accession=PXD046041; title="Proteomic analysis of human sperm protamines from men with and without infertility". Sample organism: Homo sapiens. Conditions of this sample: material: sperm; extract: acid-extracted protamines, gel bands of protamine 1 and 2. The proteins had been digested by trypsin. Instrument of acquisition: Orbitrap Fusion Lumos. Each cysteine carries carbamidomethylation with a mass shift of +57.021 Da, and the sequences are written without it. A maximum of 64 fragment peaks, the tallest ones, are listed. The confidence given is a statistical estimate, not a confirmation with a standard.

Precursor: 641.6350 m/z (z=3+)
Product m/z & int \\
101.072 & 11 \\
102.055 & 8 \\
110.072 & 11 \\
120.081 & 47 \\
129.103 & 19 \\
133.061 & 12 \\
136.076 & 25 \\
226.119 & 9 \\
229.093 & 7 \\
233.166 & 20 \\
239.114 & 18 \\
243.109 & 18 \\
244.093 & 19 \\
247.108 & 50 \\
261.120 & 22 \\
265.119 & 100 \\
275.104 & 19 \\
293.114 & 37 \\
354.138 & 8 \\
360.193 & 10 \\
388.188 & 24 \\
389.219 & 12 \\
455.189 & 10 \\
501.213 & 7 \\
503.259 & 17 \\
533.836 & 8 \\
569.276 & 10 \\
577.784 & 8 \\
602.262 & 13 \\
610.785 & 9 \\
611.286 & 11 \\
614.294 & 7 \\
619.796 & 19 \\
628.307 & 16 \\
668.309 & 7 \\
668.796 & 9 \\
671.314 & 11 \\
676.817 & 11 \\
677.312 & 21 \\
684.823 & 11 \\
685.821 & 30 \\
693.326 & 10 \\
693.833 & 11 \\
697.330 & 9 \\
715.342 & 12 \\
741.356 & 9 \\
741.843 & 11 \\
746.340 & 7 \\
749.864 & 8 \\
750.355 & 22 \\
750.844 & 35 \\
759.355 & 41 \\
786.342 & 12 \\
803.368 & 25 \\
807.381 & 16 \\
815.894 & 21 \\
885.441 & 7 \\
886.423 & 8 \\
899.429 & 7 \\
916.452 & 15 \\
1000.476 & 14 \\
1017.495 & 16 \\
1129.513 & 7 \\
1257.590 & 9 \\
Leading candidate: EYLFDTHTLGNENKQN
P(correct): 99%
Runners-up: none found
Formula: C83H123N23O30 | Intensity explained: 72% | Bonds covered: 13 of 15 | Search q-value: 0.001 | From protein: Ferritin, mitochondrial (FTMT, Q8N4E7) | Precursor neutral mass: 1921.883 Da | Peptide ends: one end was not made by the enzyme
Fragment ions: 133.061 -> y1; 261.120 -> y2; 389.219 -> y3; 503.259 -> y4; 746.340 -> y6; 803.368 -> y7; 916.452 -> y8; 1017.495 -> y9; 577.784 -> y10++; 628.307 -> y11++; 685.821 -> y12++; 759.355 -> y13++; 815.894 -> y14++; 293.114 -> b2; 243.109 -> y2-H2O; 244.093 -> y2-NH3; 614.294 -> y5-H2O; 786.342 -> y7-NH3; 899.429 -> y8-NH3; 1000.476 -> y9-NH3; 569.276 -> y10-NH3++; 619.796 -> y11-NH3++; 676.817 -> y12-H2O++; 677.312 -> y12-NH3++; 750.355 -> y13-H2O++; 750.844 -> y13-NH3++; 807.381 -> y14-NH3++; 275.104 -> b2-H2O; 388.188 -> b3-H2O; 102.055 -> a1; 265.119 -> a2; 239.114 -> internal TH; 455.189 -> internal DTHT; 501.213 -> internal FDTH; 101.072 -> imm(Q); 110.072 -> imm(H); 120.081 -> imm(F); 136.076 -> imm(Y)